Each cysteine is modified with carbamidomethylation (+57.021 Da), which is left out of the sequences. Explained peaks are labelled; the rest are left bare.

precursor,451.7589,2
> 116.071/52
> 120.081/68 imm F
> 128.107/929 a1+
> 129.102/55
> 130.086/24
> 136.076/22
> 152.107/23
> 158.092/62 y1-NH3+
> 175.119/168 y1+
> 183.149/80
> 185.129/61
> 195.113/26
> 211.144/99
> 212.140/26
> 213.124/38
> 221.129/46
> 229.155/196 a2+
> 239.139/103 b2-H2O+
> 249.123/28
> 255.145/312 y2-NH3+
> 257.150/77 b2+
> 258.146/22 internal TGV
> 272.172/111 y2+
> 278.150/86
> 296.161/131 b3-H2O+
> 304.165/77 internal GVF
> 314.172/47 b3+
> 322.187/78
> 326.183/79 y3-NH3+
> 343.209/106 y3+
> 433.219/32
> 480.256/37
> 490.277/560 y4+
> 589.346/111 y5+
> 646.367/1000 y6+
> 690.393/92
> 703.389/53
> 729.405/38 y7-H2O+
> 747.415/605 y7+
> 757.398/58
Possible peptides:
1) [Acetyl]-LTGVFAPR (prob. 0.99)
Elemental formula: C42H67N11O11
Calculated mass: 901.5022 Da
Precursor error: +1.2 ppm
Explained intensity: 83%
Bonds covered: 7 of 7
Neutral mass: 901.503 Da
Residues the ladder does not order: none

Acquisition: Origin (species): Homo sapiens. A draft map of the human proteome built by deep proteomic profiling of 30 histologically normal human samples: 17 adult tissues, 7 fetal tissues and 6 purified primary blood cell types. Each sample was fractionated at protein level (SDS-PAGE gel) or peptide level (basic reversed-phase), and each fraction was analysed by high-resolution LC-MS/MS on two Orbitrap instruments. Protease used: trypsin. Note that fragmentation was by HCD.